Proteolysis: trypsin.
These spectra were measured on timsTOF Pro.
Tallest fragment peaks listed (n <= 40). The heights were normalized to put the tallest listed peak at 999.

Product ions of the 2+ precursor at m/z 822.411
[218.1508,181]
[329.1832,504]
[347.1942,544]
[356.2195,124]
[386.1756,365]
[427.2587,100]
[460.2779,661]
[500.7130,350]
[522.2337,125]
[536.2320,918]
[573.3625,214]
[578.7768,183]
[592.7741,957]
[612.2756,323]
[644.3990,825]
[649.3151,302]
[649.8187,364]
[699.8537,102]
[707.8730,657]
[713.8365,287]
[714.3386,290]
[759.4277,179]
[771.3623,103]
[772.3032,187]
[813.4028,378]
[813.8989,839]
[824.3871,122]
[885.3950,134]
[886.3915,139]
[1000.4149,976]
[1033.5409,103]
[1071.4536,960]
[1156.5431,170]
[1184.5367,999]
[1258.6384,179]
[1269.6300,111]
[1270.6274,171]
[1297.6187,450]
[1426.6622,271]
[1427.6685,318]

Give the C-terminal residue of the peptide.
Lysine, K.

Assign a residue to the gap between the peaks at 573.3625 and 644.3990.
gap=71.0365; residue=alanine (A); residue mass=71.0371

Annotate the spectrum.
* 218.1508 = y2 +AK
* 347.1942 = y3 +E
* 460.2779 = y4 +I
* 573.3625 = y5 +L
* 644.3990 = y6 +A
* 759.4277 = y7 +D
* 1258.6384 = y11
* 707.8730 = y12^2 +R
* 386.1756 = b3 +NDR
* 612.2756 = b5 +PE
* 772.3032 = b6 +C[Carbamidomethyl]
* 885.3950 = b7 +L
* 1000.4149 = b8 +D
* 500.7130 = b8^2
* 1071.4536 = b9 +A
* 536.2320 = b9^2
* 1184.5367 = b10 +L
* 592.7741 = b10^2
* 1297.6187 = b11 +I
* 649.3151 = b11^2
* 1426.6622 = b12 +E
* 713.8365 = b12^2
* 329.1832 = y3-18
* 1156.5431 = a10
* 1269.6300 = a11
* 813.4028 = precursor-18^2
* 813.8989 = precursor-17^2
* 356.2195 = internal LIE
* 427.2587 = internal ALIE
* 649.8187 = b11^2 isotope
* 714.3386 = b12^2 isotope
* 886.3915 = b7 isotope
* 1270.6274 = a11 isotope
* 1427.6685 = b12 isotope

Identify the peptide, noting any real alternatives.
NDRPEC[Carbamidomethyl]LDALIEAK (confident)

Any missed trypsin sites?
No.

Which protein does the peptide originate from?
Uncharacterized protein (IZO911_LOCUS24513, A0A814UUW6, Adineta steineri), residues 150 to 163; the same sequence is also encoded elsewhere (other genes: 3).

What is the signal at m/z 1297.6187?
m/z 1297.6187 is labelled b11, which refers to the first 11 residues (NDRPECLDALI), charge 1+.